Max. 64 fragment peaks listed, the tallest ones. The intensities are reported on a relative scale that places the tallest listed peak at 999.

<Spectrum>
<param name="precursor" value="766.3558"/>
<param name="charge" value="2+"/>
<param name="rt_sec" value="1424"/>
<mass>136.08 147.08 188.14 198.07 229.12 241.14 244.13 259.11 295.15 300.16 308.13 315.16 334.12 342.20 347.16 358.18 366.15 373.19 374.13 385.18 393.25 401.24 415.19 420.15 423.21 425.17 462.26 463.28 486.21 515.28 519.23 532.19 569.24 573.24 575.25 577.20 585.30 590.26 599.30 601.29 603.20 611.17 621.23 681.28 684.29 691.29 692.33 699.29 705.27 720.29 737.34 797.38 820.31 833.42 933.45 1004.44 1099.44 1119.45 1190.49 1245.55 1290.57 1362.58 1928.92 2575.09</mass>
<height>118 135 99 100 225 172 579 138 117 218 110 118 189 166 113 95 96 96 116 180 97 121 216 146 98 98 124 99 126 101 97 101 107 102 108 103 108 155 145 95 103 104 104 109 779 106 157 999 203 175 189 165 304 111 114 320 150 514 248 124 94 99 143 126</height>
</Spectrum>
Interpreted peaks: 229.12 b(2), 342.20 b(3), 590.26 y(5), 599.30 b(6), 705.27 y(6), 820.31 y(7), 1004.44 y(9), 1119.45 y(10), 1190.49 y(11)
Best hit: LDLADALDDQDDGR
Estimated confidence: 0.99
Mods: none
Formula: C61H98N18O28
Monoisotopic mass: 1530.6798 Da
Error: +11.3 ppm
Explained intensity: 21%
Bond coverage: 8 of 13
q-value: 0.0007
From protein: CD99 antigen-like protein 2 (CD99L2, Q8TCZ2)
Protein positions: 71-84
Measured neutral mass: 1530.697 Da
Order not fixed by the main ion series: L1-D2, Q10-R14

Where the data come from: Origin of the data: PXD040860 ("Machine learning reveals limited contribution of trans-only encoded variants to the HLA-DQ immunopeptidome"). Source organism: Homo sapiens. Sample conditions: run type: fraction series; strain: IHW09084; material: HLA-homozygous B lymphoblastoid cells; medium: RPMI with 15% fetal bovine serum and sodium pyruvate; extract: HLA-DQ-bound peptides (SPVL3 antibody affinity eluate); fraction: RP-HPLC fraction 21. The peptides were not produced by a protease digestion step. Instrument of acquisition: TripleTOF 5600.